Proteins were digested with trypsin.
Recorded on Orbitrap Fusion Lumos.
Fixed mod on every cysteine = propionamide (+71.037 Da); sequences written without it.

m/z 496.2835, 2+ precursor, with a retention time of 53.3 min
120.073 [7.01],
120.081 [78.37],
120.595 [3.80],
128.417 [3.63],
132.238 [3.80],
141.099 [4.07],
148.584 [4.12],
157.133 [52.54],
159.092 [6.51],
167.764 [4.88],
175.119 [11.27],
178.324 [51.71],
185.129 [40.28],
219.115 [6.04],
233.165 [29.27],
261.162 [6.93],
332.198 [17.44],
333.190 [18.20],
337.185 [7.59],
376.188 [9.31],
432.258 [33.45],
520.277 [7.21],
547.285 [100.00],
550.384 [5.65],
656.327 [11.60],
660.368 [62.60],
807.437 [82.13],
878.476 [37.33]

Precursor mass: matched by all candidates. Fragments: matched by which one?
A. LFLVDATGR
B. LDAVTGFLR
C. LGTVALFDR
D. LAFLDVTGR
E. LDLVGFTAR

LAFLDVTGR, listed as D.

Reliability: very strong
Peak labels:
immonium F 120.081
a2 157.133
y1 175.119
b2 185.129
int. AF 219.115
int. FL-28 233.165
int. FL 261.162
b3 332.198
y3 333.190
int. FLD 376.188
y4 432.258
y5 547.285
y6 660.368
y7 807.437
y8 878.476